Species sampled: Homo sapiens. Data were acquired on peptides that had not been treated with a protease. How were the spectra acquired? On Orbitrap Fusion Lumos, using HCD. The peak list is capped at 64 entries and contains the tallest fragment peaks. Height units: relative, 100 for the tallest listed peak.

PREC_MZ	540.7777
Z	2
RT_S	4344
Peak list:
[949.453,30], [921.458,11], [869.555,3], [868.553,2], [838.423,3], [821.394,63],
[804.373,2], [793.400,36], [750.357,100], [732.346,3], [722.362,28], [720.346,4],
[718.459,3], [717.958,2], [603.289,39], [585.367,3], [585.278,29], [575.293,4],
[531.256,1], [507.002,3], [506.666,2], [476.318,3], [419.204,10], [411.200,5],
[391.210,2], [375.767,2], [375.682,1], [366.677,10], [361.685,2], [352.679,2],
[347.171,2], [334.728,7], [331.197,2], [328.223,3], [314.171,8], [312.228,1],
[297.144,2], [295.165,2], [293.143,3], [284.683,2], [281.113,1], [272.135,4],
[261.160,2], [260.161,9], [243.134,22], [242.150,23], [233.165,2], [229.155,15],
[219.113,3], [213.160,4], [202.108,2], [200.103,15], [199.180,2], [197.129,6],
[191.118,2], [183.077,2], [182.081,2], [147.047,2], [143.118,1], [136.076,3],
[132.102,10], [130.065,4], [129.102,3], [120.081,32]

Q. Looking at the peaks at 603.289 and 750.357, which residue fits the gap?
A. The gap equals 147.068 and corresponds to phenylalanine (F), which has a residue mass of 147.068.

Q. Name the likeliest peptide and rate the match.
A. RDFPSFAQL
Chance of being right: 0.99

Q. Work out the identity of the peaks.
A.
120.081 → Imm-F
132.102 → y1
191.118 → int. FA-CO
200.103 → int. AQ
219.113 → int. FA
242.150 → y2-H2O
243.134 → y2-NH3
260.161 → y2
272.135 → b2
293.143 → b5-H2O²⁺
314.171 → y3-NH3
331.197 → y3
347.171 → int. FAQ
366.677 → b6-H2O²⁺
375.682 → b6²⁺
391.210 → a3
411.200 → b7²⁺
419.204 → b3
531.256 → int. PSFAQ
575.293 → a5
585.278 → b5-H2O
603.289 → b5
722.362 → a6
732.346 → b6-H2O
750.357 → b6
793.400 → a7
804.373 → b7-NH3
821.394 → b7
921.458 → a8
949.453 → b8

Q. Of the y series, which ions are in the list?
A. y1, y2 and y3.